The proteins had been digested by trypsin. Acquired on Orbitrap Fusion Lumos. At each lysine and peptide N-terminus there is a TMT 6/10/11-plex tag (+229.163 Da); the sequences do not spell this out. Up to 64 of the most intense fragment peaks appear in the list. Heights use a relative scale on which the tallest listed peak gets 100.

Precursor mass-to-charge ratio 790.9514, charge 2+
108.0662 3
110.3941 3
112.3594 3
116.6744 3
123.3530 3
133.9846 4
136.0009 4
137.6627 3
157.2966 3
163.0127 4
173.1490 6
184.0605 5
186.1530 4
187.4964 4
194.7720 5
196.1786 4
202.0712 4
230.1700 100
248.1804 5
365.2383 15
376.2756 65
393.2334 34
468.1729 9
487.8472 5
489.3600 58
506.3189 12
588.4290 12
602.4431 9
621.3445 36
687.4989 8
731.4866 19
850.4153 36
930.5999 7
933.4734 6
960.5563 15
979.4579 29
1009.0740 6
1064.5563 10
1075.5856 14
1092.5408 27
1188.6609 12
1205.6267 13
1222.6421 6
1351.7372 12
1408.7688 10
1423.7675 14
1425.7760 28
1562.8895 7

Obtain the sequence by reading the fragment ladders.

For the precursor at m/z 790.9514 in charge state 2+, the neutral mass is 1579.888 Da.

y ions read from the C-terminal end; the starting point is water plus a proton (19.018):
y1 376.2756: +357.2578 = K(+229.16)
y2 489.3600: +113.0844 = L/I
y3 602.4431: +113.0831 = L/I
y4 731.4866: +129.0435 = E
y6 960.5563: +229.0697 = a gap (could be D + N, in either order)
y7 1075.5856: +115.0293 = D
y8 1188.6609: +113.0753 = L/I
Between the last y ion and the whole peptide (MH+): 392.23 = Y with the terminal +229.16

b-ion series, N-terminus onward, starting at 1.007 (a proton):
b1 393.2334: +392.2261 = Y with the terminal +229.16
b2 506.3189: +113.0855 = L/I
b3 621.3445: +115.0256 = D
b5 850.4153: +229.0708 = a gap (could be D + N, in either order)
b6 979.4579: +129.0426 = E
b7 1092.5408: +113.0829 = L/I
b8 1205.6267: +113.0859 = L/I
Gap between the last b ion and the whole peptide (MH+, less water): 357.26 = K(+229.16)

Sequence with mass gaps: YLD(229.0708 Da)ELLK. Any L could be I.

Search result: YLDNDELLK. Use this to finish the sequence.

ND weighs 229.070, for the gap of 229.0708.
Whole peptide: calculated 1579.886 Da, measured 1579.888.

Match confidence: secure, 99%
Ions assigned:
376.28 → y1
489.36 → y2
602.44 → y3
731.49 → y4
960.56 → y6
1075.59 → y7
1188.66 → y8
393.23 → b1
506.32 → b2
621.34 → b3
850.42 → b5
979.46 → b6
1092.54 → b7
1205.63 → b8
365.24 → a1
230.17 → whole tag